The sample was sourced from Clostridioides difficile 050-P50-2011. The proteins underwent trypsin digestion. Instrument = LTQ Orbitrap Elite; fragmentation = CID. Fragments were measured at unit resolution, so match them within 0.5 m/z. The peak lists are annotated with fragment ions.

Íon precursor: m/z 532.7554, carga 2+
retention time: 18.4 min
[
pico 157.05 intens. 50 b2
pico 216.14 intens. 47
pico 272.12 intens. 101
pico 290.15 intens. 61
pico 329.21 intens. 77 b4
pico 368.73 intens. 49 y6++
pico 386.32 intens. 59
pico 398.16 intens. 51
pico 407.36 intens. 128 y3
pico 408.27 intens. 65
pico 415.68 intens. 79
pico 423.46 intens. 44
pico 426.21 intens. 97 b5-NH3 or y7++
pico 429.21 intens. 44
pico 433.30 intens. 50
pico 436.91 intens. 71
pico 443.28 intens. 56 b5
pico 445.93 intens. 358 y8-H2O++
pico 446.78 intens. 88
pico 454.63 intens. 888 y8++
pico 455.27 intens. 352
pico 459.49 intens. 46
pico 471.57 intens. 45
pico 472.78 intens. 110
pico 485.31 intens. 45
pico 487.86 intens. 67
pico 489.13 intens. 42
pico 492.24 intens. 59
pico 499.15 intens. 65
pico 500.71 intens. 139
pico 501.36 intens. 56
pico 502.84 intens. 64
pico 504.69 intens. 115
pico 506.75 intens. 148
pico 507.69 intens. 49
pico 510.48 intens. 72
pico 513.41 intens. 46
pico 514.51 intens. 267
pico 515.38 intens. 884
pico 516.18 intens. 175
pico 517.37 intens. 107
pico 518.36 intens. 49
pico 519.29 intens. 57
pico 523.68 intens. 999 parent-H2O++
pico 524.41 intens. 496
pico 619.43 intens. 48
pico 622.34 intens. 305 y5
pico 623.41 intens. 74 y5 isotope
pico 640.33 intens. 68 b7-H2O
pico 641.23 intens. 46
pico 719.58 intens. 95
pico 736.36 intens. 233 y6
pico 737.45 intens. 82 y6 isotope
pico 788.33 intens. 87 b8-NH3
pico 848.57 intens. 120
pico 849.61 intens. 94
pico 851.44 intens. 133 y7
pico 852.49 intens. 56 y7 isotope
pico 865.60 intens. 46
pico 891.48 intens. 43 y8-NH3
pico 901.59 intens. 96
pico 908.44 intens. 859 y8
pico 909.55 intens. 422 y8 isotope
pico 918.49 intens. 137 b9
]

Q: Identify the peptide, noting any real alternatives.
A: GVGDNSQM[Oxidation]IK
Probability correct: 99%

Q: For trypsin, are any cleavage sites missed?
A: There are none.